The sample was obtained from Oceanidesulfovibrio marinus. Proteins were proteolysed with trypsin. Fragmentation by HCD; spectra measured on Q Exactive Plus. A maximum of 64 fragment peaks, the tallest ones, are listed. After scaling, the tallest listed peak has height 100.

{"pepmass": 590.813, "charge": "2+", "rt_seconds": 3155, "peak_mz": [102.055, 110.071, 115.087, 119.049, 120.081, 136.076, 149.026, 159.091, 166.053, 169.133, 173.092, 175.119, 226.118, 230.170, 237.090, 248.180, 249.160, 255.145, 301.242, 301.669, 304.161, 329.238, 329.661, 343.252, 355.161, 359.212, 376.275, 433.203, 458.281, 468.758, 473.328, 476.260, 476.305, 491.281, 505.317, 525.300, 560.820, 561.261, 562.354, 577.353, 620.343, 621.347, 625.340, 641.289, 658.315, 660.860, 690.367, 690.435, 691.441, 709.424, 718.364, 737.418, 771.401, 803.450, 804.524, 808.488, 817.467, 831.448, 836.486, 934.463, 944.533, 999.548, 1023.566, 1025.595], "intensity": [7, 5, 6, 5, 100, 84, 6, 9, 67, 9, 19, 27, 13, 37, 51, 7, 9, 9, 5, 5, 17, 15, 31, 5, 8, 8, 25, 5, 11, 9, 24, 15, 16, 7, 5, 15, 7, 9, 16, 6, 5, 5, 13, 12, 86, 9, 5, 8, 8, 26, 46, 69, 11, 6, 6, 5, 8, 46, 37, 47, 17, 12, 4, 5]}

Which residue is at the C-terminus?
The residue is methionine (M).

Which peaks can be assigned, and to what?
y1	166.053
y2	237.090
b1	343.252
b2	458.281
b4	718.364
b5	831.448
b6	944.533
y2-CH4SO	173.092
a4	690.367
a5	803.450
immonium E	102.055
whole tag	230.170

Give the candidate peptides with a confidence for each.
- (+229.16)-LDMELLAM(+15.99) [99%]